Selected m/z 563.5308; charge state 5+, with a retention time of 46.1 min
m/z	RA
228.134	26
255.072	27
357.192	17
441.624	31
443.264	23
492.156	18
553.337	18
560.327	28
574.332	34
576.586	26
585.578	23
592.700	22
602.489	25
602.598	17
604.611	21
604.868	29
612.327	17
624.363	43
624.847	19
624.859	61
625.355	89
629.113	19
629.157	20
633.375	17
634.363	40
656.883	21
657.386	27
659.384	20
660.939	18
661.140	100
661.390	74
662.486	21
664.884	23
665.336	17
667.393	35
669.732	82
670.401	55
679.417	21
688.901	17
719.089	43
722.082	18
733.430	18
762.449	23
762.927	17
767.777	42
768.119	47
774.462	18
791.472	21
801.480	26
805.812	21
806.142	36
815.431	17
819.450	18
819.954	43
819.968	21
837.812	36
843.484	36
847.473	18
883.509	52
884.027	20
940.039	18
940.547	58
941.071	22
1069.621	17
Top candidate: TALNLFFKLKNFKTAATFARRLLE, 0.90
Mods: none | Calculated monoisotopic mass: 2812.6116 Da | Error: +2.1 ppm | Share of listed intensity explained: 25% | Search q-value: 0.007 | Protein match: Coatomer subunit alpha (Copa, Q8CIE6) | Protein positions: 1107-1130 | Species: Mus musculus | Precursor neutral mass: 2812.618 Da | Residues the ladder does not order: T1-L3, N4-L5, A15-E24
Explained peaks:
* 574.332 = y10++
* 624.859 = y11++
* 625.355 = y11++ isotope
* 669.732 = y17+++
* 688.901 = y12++
* 762.449 = y13++
* 767.777 = y19+++
* 774.462 = b13-H2O++
* 819.450 = y14++
* 843.484 = y21+++
* 883.509 = y15++
* 940.039 = y16++

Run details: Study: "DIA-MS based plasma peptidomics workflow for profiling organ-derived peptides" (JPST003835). Sample organism: Mus musculus. Sample conditions: material: liver; extract: endogenous peptide extract. Digestion enzyme: none used. What were the spectra measured on? timsTOF HT.